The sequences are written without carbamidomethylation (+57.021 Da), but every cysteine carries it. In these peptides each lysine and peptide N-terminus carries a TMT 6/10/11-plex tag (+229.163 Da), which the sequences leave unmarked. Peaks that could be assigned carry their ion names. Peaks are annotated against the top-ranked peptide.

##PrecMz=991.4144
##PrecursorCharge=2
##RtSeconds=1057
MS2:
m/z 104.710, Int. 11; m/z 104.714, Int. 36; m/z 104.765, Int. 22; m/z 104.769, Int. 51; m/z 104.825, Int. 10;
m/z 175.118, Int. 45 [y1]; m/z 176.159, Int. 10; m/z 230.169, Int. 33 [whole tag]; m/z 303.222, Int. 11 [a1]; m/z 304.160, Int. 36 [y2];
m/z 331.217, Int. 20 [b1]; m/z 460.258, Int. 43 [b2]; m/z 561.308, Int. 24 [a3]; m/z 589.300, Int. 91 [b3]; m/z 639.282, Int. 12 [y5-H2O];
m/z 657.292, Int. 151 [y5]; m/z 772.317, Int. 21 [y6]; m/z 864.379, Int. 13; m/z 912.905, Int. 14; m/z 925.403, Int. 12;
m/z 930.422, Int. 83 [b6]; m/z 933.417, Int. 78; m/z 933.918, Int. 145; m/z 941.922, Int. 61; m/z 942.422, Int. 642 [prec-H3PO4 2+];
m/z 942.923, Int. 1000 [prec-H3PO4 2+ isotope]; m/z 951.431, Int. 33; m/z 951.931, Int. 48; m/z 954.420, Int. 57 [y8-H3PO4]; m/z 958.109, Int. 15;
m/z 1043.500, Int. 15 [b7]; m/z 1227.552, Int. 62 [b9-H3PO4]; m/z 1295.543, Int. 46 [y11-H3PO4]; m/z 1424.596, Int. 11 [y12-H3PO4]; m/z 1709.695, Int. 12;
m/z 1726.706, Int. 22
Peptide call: TEEPEDLS(ph)DHSEER [confident, 99%]
Modifications: phosphorylation on S8
Formula: C74[13C]4H122N20[15N]O37P
Explained intensity: 80%
Backbone bonds with an ion: 9 of 13
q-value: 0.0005
Protein: DNA repair protein complementing XP-C cells (xpc, Q1LVE4)
Precursor neutral mass: 1980.814 Da
Order not shown by the fragments: P4-D6, H10-E12

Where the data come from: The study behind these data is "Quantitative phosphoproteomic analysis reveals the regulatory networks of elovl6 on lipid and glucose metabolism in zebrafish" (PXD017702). The sample was obtained from Danio rerio. Experimental condition: material: liver; extract: IMAC phosphopeptide enrichment; tmt mix: wild type and elovl6 knockout livers. The peptides come from proteins digested with trypsin. Which instrument and fragmentation? Q Exactive Plus and HCD.